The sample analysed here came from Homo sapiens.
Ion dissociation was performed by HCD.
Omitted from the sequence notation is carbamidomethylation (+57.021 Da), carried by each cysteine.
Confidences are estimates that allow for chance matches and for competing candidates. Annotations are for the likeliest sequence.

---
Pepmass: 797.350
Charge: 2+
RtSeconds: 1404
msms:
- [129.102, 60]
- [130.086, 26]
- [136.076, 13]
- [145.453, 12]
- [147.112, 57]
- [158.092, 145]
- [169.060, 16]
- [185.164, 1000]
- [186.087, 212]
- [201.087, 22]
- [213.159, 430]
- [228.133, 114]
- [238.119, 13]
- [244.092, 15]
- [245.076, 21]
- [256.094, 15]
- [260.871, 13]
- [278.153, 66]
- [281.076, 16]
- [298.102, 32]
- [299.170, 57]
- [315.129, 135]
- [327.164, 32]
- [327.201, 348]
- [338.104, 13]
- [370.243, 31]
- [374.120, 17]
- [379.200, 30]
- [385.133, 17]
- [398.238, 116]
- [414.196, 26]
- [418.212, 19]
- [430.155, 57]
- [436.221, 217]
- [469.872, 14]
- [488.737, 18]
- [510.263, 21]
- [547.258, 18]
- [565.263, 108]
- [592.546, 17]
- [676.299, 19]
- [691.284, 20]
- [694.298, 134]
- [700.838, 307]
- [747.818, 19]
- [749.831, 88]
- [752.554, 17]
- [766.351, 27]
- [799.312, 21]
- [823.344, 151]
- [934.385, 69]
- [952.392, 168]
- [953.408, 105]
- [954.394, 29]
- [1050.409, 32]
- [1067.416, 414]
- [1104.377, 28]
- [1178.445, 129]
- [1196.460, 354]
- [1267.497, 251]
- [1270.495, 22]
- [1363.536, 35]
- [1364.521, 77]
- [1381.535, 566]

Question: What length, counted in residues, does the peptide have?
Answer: 14 residues.

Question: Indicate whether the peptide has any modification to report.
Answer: No modifications to list.

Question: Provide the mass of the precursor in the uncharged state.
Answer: Multiplying (m/z − 1.00728) by 2 gives a neutral mass of 1592.685 Da.

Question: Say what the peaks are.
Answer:
129.102	y1-H2O
130.086	y1-NH3
147.112	y1
158.092	internal-NA-CO
185.164	a2
186.087	internal-NA
201.087	internal-AE
213.159	b2
228.133	internal-IN
245.076	internal-ED
278.153	y2
299.170	internal-INA
315.129	internal-NAE
327.201	b3
370.243	a4
374.120	internal-EDE
379.200	y3
398.238	b4
418.212	y4-H2O
430.155	internal-NAED
436.221	y4
547.258	y5-H2O
565.263	y5
676.299	y6-H2O
747.818	y13²⁺
823.344	y7
934.385	y8-H2O
952.392	y8
1067.416	y9
1178.445	y10-H2O
1196.460	y10
1267.497	y11
1363.536	y12-H2O
1364.521	y12-NH3
1381.535	y12

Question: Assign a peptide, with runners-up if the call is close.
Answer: VINAEDEEEEGTMK
Posterior probability: 99%